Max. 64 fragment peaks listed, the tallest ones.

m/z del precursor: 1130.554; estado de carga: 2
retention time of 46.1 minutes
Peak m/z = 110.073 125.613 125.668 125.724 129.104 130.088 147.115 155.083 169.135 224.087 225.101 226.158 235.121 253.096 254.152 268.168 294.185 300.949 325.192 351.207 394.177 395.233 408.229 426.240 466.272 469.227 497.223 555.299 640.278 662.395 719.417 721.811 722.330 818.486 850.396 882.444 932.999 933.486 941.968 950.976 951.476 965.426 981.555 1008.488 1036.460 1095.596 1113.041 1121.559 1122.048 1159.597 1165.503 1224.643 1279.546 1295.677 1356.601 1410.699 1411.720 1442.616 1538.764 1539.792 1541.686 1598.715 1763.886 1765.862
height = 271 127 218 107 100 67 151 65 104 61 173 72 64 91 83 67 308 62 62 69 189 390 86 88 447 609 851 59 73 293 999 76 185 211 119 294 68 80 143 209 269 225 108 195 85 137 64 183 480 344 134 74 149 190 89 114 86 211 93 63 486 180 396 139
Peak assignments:
mz,ion
147.12,y1 +K
294.19,y2 +F
395.23,y3 +T
466.27,y4 +A
662.40,y6 +PV
719.42,y7 +G
818.49,y8 +V
981.56,y9 +Y
1095.60,y10 +N
1224.64,y11 +E
1295.68,y12 +A
1410.70,y13 +D
1538.76,y14 +Q
1763.89,y16 +PQ
882.44,y16^2
950.98,y17^2 +H
1008.49,y18^2 +D
497.22,b4
850.40,b7 +PQQ
965.43,b8 +D
1036.46,b9 +A
1165.50,b10 +E
1279.55,b11 +N
640.28,b11^2
1442.62,b12 +Y
721.81,b12^2
1541.69,b13 +V
1598.72,b14 +G
129.10,y1-18
130.09,y1-17
941.97,y17-18^2
469.23,a4
1122.05,precursor-17^2
155.08,int. GP
225.10,int. DH-28
235.12,int. HP
253.10,int. DH
254.15,int. VGP
268.17,int. PVA
325.19,int. GPVA
110.07,H immonium
951.48,y17^2 iso1
Matches: {"MIDHPQQDAENYVGPVATFK": "99%"}
Mods: none | Elemental formula: C100H150N26O32S | Theoretical neutral mass: 2259.0630 Da | Matched intensity: 79% | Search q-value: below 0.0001

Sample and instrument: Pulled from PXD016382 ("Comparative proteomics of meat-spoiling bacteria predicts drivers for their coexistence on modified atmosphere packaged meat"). Digestion enzyme: trypsin. The peptide ions were fragmented by HCD; the mass spectrometer was Q Exactive HF-X.